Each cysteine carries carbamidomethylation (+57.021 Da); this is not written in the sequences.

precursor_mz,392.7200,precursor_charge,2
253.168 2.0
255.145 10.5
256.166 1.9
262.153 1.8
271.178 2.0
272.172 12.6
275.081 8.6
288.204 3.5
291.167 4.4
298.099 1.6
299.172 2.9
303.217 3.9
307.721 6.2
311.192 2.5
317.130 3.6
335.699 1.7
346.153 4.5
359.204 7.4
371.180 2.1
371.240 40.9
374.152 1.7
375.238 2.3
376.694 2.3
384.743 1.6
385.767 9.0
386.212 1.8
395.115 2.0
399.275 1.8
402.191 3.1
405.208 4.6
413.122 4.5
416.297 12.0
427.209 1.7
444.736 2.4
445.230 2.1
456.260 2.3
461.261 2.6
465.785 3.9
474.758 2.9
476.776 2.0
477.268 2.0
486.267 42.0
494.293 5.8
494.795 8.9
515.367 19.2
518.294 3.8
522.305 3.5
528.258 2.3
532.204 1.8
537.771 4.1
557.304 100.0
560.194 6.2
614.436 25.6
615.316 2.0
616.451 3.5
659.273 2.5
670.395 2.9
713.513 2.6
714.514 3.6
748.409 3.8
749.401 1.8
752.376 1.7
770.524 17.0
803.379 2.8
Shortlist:
- GGIADVPR (firm, 99%)
PTMs: none; Chemical formula: C33H57N11O11; Error: +2.0 ppm; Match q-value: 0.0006; Protein: DUF676 domain-containing protein (MXAN_6207, Q1CZ35); Protein's organism: Myxococcus xanthus; Order not shown by the fragments: P7-R8
Peak assignments:
253.168 2.0 <n/a>
255.145 10.5 <y2-NH3>
256.166 1.9 <n/a>
262.153 1.8 <n/a>
271.178 2.0 <a4>
272.172 12.6 <y2>
275.081 8.6 <n/a>
288.204 3.5 <n/a>
291.167 4.4 <n/a>
298.099 1.6 <n/a>
299.172 2.9 <b4>
303.217 3.9 <n/a>
307.721 6.2 <n/a>
311.192 2.5 <n/a>
317.130 3.6 <n/a>
335.699 1.7 <y6²⁺>
346.153 4.5 <n/a>
359.204 7.4 <n/a>
371.180 2.1 <n/a>
371.240 40.9 <y3>
374.152 1.7 <n/a>
375.238 2.3 <n/a>
376.694 2.3 <n/a>
384.743 1.6 <n/a>
385.767 9.0 <n/a>
386.212 1.8 <n/a>
395.115 2.0 <n/a>
399.275 1.8 <n/a>
402.191 3.1 <n/a>
405.208 4.6 <n/a>
413.122 4.5 <n/a>
416.297 12.0 <n/a>
427.209 1.7 <n/a>
444.736 2.4 <n/a>
445.230 2.1 <n/a>
456.260 2.3 <n/a>
461.261 2.6 <n/a>
465.785 3.9 <n/a>
474.758 2.9 <n/a>
476.776 2.0 <n/a>
477.268 2.0 <n/a>
486.267 42.0 <y4>
494.293 5.8 <n/a>
494.795 8.9 <n/a>
515.367 19.2 <n/a>
518.294 3.8 <n/a>
522.305 3.5 <n/a>
528.258 2.3 <n/a>
532.204 1.8 <n/a>
537.771 4.1 <n/a>
557.304 100.0 <y5>
560.194 6.2 <n/a>
614.436 25.6 <n/a>
615.316 2.0 <n/a>
616.451 3.5 <n/a>
659.273 2.5 <n/a>
670.395 2.9 <y6>
713.513 2.6 <n/a>
714.514 3.6 <n/a>
748.409 3.8 <n/a>
749.401 1.8 <n/a>
752.376 1.7 <n/a>
770.524 17.0 <n/a>
803.379 2.8 <n/a>
Likely interfering peptide: HCDFVINSGK (3+, m/z 392.85): y3 291.17, b2 298.10, y4 405.21, b3 413.12, y5 518.29, b4 560.19

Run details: The sample material stems from Myxococcus xanthus DK 1622. Recorded for this sample: strain: DK1622 background; material: cells. Peptides were generated by digestion with trypsin. Fragmentation was carried out by HCD, with Orbitrap Exploris 480 as the instrument.